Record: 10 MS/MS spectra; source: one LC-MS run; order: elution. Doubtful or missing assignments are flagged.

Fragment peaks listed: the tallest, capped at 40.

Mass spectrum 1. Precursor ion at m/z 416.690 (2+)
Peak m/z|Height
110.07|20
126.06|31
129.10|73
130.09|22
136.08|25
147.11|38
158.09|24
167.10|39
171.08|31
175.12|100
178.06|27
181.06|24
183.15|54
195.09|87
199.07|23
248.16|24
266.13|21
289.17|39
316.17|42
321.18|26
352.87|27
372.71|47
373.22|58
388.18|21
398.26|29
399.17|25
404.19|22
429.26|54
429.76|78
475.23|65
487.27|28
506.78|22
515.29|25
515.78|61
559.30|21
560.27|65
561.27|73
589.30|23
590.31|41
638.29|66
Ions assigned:
110.07 H immonium
130.09 y1-NH3
147.11 y1
321.18 y3
Assignment: MDHQSSK (0.70); else none of these (0.30)

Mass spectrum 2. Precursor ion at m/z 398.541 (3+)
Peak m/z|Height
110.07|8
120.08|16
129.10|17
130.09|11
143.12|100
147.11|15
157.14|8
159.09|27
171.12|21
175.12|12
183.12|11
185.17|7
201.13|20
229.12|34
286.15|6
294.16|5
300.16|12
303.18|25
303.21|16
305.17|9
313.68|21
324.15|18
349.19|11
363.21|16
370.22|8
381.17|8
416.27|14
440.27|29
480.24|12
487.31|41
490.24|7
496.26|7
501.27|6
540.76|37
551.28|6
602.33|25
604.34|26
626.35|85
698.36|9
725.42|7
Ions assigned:
120.08 F immonium
175.12 y1
349.19 y3
490.24 y8 2+
496.26 y4
540.76 y9 2+
698.36 b6
Assignment: LTRPDDFSSR (0.90)
Modifications: none | Chemical formula: C50H80N16O18

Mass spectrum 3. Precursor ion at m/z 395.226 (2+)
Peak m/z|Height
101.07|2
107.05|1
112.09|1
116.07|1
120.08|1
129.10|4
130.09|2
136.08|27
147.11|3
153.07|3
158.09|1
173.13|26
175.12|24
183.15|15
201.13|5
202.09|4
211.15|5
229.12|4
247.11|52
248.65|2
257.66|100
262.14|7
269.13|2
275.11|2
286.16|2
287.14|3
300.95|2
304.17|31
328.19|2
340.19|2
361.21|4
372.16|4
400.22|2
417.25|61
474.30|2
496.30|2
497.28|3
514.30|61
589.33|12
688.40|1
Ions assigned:
129.10 y1-H2O
130.09 y1-NH3
147.11 y1
173.13 a2
201.13 b2
262.14 y2
361.21 y3
474.30 y4
589.33 y5
688.40 y6
Assignment: TVDLVDK (0.90)
Modifications: none | Chemical formula: C34H60N8O13

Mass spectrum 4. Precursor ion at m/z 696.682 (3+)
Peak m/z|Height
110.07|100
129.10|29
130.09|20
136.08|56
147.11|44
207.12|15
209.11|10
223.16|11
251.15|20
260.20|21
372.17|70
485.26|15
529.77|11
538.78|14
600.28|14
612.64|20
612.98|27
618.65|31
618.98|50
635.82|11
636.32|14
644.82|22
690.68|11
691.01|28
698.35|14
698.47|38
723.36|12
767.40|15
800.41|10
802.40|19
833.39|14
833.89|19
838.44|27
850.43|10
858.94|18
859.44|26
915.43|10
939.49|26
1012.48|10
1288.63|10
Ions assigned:
110.07 H immonium
129.10 y1-H2O
130.09 y1-NH3
136.08 Y immonium
147.11 y1
207.12 a2
209.11 internal-AH
223.16 internal-HL-CO
251.15 internal-HL
260.20 y2
372.17 b3
485.26 b4
529.77 y9-H2O 2+
538.78 y9 2+
600.28 b5
618.65 y16 3+
618.98 y16 3+ 13C
635.82 y11-H2O 2+
636.32 y11-H2O 2+ 13C
644.82 y11 2+
690.68 prec-H2O 3+
691.01 prec-NH3 3+
767.40 y6
800.41 b7
802.40 y14 2+
833.39 b15 2+
833.89 b15 2+ 13C
838.44 y7
850.43 y15-NH3 2+
858.94 y15 2+
859.44 y15 2+ 13C
939.49 y8
1012.48 b9
1288.63 y11
Assignment: YAHLDVTPDHTATENYLK (0.99)
Modifications: none | Chemical formula: C93H138N24O31

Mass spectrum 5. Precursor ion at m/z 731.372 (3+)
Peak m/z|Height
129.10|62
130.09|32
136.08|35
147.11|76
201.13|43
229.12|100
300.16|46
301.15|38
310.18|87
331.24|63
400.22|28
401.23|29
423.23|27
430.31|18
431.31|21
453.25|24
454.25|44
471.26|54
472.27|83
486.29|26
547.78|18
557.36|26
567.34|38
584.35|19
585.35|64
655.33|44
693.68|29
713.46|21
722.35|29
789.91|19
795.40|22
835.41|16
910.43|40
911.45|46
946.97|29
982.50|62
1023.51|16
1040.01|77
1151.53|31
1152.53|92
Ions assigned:
129.10 y1-H2O
130.09 y1-NH3
147.11 y1
201.13 a2
229.12 b2
300.16 b3
423.23 y3
547.78 y9 2+
655.33 y17 3+
693.68 y18 3+
789.91 y13 2+
795.40 y6
910.43 y7
911.45 y15 2+
946.97 y16 2+
982.50 y17 2+
1023.51 y8
1040.01 y18 2+
Assignment: IDAADQLKQDAIDKEDFEK (0.99)
Modifications: none | Chemical formula: C94H150N24O36

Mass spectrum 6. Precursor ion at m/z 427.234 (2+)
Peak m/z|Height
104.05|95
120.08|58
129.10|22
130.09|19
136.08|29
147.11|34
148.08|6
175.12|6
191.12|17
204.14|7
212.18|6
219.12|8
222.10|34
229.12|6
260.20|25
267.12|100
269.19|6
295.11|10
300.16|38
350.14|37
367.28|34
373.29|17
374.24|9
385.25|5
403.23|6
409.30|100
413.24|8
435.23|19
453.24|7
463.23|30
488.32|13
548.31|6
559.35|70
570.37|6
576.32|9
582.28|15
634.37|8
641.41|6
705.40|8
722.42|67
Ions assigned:
104.05 M immonium
129.10 y1-H2O
130.09 y1-NH3
136.08 Y immonium
147.11 y1
229.12 internal-DL
260.20 y2
267.12 a2
295.11 b2
300.16 internal-ADL
350.14 internal-YAD
373.29 y3
413.24 internal-ADLI
463.23 internal-YADL
488.32 y4
559.35 y5
722.42 y6
Assignment: MYADLIK (0.98)
Modifications: none | Chemical formula: C39H64N8O11S

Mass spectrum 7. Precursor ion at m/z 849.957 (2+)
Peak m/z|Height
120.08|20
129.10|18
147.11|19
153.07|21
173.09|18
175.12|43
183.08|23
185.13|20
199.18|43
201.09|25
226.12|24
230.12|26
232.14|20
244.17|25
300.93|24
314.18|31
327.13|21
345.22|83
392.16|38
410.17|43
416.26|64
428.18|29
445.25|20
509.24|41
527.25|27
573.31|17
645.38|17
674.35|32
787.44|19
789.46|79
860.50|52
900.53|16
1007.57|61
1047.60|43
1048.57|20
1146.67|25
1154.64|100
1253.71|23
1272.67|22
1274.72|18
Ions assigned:
120.08 F immonium
129.10 y1-H2O
147.11 y1
173.09 a2
183.08 b2-H2O
185.13 internal-IA
201.09 b2
230.12 a3
327.13 b4-H2O
345.22 y3
416.26 y4
428.18 b5-H2O
445.25 internal-APYI
527.25 b6-H2O
789.46 y7
860.50 y8
1007.57 y9
1154.64 y10
1253.71 y11
Assignment: EAGSTVFFAPYIAPTK (0.90)
Modifications: none | Chemical formula: C81H119N17O23

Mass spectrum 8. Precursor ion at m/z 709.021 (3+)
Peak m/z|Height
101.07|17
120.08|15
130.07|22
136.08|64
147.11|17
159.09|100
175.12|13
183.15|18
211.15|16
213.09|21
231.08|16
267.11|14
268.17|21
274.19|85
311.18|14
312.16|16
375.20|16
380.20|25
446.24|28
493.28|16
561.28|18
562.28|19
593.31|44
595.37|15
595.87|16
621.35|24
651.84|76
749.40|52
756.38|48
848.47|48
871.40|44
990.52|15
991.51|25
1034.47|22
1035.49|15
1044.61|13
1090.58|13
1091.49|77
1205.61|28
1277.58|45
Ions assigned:
101.07 Q immonium
120.08 F immonium
136.08 Y immonium
159.09 W immonium
175.12 y1
267.11 b2
274.19 y2
311.18 b5 2+
375.20 b6 2+
380.20 b3
446.24 y4
493.28 b4
593.31 y5
621.35 b5
749.40 b6
756.38 y6
848.47 b7
871.40 y7
1034.47 y8
1091.49 y9
1277.58 y10
Assignment: EHLLQQVWGYDYFGDVR (0.95)
Modifications: none | Chemical formula: C99H137N25O28

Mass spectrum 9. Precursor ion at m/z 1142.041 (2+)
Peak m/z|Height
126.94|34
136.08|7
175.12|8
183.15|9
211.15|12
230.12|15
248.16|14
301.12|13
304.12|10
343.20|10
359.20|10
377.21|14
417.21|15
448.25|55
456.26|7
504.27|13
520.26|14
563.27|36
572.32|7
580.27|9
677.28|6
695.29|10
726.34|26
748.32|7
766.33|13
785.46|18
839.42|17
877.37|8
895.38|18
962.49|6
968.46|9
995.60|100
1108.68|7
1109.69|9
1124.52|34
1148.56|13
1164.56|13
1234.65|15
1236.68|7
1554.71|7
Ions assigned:
175.12 y1
301.12 b3
504.27 y4
1164.56 y10
1554.71 y13
Assignment: GNEIAMIFQDPM(ox)TSLDPTMR (0.55); else GNEIAMIFQDPMTSLDPTM(ox)R (0.30); else none of these (0.15)
The site of the modification is ambiguous.

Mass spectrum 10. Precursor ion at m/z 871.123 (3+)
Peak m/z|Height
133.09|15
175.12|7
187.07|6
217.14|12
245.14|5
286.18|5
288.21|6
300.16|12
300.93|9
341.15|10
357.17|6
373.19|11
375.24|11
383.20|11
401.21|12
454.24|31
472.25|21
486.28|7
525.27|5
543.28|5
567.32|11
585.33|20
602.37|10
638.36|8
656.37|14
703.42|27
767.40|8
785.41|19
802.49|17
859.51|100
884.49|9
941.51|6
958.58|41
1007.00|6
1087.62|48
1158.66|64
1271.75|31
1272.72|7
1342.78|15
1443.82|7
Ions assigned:
217.14 a2
245.14 b2
373.19 b3
486.28 b4
1007.00 y18 2+
Assignment: MIQLILSDLDETLLNDDGSIHQK (0.60); else none of these (0.40)

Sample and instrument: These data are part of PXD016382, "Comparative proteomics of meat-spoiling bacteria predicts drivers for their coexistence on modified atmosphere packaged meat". Experimental condition: material: bacterial cells; medium: meat simulation medium; time: exponential growth phase. The peptides result from digestion with trypsin. Fragmentation: HCD; instrument: Q Exactive HF-X.